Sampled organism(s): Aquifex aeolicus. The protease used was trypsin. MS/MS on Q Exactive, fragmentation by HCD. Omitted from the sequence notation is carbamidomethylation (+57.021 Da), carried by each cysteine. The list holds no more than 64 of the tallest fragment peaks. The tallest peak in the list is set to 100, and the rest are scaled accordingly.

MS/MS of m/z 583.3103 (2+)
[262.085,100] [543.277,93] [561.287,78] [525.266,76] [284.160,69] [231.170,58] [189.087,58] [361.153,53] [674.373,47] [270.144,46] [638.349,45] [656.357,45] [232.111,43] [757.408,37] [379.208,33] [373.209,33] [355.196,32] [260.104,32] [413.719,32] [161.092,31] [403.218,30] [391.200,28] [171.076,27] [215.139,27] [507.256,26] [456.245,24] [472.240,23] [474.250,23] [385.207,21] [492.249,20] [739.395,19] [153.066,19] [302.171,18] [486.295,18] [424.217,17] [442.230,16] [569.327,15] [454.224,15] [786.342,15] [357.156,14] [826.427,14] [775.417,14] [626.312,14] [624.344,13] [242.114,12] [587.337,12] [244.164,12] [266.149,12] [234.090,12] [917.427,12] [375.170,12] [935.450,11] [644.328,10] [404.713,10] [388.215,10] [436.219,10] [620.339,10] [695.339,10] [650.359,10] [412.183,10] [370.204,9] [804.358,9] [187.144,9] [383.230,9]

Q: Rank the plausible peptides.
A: {"STLTSAITCVL": "99%"}

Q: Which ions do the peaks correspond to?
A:
a2: 161.092
b2-H2O: 171.076
internal-TL-CO: 187.144
b2: 189.087
internal-TL: 215.139
y2: 231.170
internal-CV-CO: 232.111
internal-TC-CO: 234.090
internal-CV: 260.104
internal-TC: 262.085
b3-H2O: 284.160
b3: 302.171
internal-ITC-H2O: 357.156
internal-TCV: 361.153
internal-LTSA: 373.209
internal-ITC: 375.170
b4-H2O: 385.207
y3: 391.200
b4: 403.218
b5-H2O: 472.240
y4: 492.249
b6-H2O: 543.277
b6: 561.287
b7-H2O: 656.357
b7: 674.373
b8-H2O: 757.408
b8: 775.417
b9: 935.450

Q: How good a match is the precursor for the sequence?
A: A theoretical m/z of 583.3103 puts the error at 0.0 ppm.

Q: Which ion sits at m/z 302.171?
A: Assignment for m/z 302.171: b3, i.e. the first 3 residues (STL), charge 1+.

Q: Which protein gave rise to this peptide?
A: Elongation factor Tu (tufA, O66429), residues 26 to 36.

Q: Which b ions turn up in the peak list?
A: b2, b3, b4, b6, b7, b8 and b9.